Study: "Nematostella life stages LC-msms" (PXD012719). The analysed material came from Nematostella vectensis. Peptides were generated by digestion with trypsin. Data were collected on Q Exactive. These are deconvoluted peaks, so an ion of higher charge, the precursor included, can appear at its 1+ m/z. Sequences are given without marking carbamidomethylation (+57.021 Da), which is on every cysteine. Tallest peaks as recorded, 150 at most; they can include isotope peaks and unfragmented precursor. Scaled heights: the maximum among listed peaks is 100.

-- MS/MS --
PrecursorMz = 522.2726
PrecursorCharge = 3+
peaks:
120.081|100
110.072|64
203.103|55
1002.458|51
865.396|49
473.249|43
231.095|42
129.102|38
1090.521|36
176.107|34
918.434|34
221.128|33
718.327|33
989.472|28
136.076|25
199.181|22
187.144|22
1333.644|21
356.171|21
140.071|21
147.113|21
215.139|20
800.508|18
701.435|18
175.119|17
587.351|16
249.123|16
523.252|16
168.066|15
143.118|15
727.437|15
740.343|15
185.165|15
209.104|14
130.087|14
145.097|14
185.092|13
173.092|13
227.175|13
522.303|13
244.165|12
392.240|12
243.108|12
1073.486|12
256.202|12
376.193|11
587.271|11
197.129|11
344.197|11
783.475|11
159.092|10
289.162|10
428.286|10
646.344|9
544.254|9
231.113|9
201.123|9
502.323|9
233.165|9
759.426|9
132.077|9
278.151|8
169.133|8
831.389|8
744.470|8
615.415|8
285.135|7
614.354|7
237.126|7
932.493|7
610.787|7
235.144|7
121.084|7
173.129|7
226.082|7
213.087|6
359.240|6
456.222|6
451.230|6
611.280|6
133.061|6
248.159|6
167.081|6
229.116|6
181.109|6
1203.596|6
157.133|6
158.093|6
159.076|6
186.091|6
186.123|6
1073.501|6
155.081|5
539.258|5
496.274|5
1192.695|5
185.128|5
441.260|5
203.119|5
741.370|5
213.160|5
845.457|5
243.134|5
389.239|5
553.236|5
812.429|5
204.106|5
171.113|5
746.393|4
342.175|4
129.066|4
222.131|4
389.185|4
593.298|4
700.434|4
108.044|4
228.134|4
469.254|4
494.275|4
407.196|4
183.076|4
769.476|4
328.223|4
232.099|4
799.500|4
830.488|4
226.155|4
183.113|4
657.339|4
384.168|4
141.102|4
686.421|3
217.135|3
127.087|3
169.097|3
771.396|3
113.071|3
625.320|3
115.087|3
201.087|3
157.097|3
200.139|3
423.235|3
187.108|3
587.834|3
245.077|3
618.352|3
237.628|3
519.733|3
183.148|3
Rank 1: FTLLTASSSLHEMK
How sure: 99%
Other candidates: none in contention
Mods: none
Explained intensity: 30%
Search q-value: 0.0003
Protein: SEC7 domain-containing protein (NEMVEDRAFT_v1g102625, A7S350)
Stretches of unproven order: none
Peaks accounted for: 110.072 (immonium H); 120.081 (immonium F); 121.084 (immonium F+i); 129.102 (y1-H2O); 130.087 (y1-NH3); 147.113 (y1); 221.128 (a2); 222.131 (a2+i); 231.113 (b2-H2O); 249.123 (b2); 278.151 (y2); 328.223 (int(TLL)); 344.197 (b3-H2O); 389.185 (y3-H2O); 407.196 (y3); 473.249 (y13^3); 544.254 (y4); 593.298 (y11-H2O^2); 657.339 (y5); 918.434 (y8); 989.472 (y9); 1073.486 (y10-NH3); 1090.521 (y10); 1203.596 (y11)